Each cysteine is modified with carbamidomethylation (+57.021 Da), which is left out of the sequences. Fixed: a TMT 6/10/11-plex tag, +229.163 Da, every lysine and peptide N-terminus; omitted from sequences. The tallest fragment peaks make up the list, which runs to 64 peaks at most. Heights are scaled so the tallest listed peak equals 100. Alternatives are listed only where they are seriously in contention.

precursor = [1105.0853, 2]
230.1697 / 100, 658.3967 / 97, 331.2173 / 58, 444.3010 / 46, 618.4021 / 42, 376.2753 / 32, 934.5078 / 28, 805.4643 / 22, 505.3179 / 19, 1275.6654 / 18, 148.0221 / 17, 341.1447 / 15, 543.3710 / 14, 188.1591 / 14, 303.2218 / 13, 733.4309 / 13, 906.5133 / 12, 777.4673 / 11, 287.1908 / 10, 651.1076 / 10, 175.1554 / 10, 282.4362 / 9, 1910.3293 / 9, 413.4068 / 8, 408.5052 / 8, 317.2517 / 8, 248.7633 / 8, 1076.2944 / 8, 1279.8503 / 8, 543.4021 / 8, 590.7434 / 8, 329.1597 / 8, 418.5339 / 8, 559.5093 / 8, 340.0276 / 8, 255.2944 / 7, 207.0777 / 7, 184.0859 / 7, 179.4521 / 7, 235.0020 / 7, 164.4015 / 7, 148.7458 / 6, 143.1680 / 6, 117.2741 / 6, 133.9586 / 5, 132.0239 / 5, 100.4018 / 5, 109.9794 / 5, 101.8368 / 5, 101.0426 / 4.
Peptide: TIVDFEPNETTDLEK
Assignment confidence: firm
Elemental formula: C92[13C]8H159N19[15N]2O34
Mass error: -0.3 ppm
Explained intensity: 67%
Cleavages seen: 10 of 14
Protein match: Probable helicase with zinc finger domain (Helz, Q6DFV5)
Position in protein: 412-426
Annotation:
- 376.2753: y1
- 505.3179: y2
- 618.4021: y3
- 733.4309: y4
- 1275.6654: y9
- 331.2173: b1
- 444.3010: b2
- 543.3710: b3
- 658.3967: b4
- 805.4643: b5
- 934.5078: b6
- 303.2218: a1
- 777.4673: a5
- 906.5133: a6
- 341.1447: internal EPN
- 230.1697: whole tag

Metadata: In terms of species, the sample is from Mus musculus. Sample details: strain: C57BL/6J; genotype: wild type. Proteolytic enzyme: trypsin. Mass spectrometer used: Orbitrap Fusion Lumos.